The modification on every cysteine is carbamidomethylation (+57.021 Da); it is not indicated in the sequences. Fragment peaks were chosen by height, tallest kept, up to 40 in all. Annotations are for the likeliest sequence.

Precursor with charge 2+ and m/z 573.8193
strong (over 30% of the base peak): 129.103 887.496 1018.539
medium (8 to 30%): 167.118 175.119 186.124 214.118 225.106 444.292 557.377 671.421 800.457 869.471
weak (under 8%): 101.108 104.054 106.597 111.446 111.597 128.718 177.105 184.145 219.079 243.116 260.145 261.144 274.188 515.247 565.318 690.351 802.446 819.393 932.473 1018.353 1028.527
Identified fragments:
- y(1), 175.12
- y(2), 274.19
- y(4), 444.29
- y(5), 557.38
- y(6), 671.42
- y(7), 800.46
- y(8), 887.50
- y(9), 1018.54
- b(2), 260.15
- b(2)-NH3, 243.12
- a(1), 101.11
- MS internal, 219.08
- imm(M), 104.05
Call: KMSENLAVVR, 0.99
Chemical formula: C48H87N15O15S; Calculated mass: 1145.6227 Da; Error: +1.2 ppm; Share of listed intensity explained: 56%; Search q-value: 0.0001; Source protein: Aconitate hydratase, mitochondrial (tca-3, Q7S4W0); Protein positions: 51-60; Organism: Neurospora crassa; Measured neutral mass: 1145.624 Da; Residues whose order the peaks leave open: A7-V8

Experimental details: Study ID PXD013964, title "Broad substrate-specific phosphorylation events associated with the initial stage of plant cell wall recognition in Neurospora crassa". Species: Neurospora crassa. Experimental condition: strain: FGSC 2489; genotype: wild type; medium: Vogel's salts, pre-grown on 2% sucrose; treatment: cellobiose; dose: 0.5%; time: 2 minute. The digest was prepared with trypsin. Analysis was carried out on Q Exactive.